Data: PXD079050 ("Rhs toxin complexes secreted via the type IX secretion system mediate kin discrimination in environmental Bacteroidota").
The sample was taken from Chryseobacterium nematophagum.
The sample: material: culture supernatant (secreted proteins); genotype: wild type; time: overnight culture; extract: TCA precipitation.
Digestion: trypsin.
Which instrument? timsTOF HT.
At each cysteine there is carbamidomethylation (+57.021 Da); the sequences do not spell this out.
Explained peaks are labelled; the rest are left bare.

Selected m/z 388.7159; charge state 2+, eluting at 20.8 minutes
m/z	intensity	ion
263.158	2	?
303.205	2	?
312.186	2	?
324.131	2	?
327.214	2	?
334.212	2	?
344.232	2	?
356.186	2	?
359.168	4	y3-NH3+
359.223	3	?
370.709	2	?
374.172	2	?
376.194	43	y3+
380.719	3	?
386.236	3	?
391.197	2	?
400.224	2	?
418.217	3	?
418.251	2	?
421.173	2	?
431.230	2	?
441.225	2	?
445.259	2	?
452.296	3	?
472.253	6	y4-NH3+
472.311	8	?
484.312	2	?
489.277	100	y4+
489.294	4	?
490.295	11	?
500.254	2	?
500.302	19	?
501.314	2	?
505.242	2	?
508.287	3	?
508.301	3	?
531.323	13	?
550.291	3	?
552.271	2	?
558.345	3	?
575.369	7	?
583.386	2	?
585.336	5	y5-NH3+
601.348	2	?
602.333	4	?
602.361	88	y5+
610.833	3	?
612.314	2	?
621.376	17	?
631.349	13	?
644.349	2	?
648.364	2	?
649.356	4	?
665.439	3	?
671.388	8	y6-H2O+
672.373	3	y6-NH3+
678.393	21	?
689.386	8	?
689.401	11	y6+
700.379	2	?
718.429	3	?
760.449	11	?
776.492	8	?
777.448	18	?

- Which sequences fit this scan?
  #1 SSLINSR (very high)

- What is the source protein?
  Uncharacterized protein (D1631_16720, A0A3M7TK05), residues 343 to 349 (not unique: other genes encoding it, 1).

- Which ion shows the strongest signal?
  Peak at m/z 489.277, assigned y4+: the last 4 residues (INSR), charge 1+.

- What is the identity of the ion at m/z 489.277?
  It is y4+ at m/z 489.277: the last 4 residues (INSR), charge 1+.

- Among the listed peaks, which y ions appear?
  y3, y4, y5 and y6.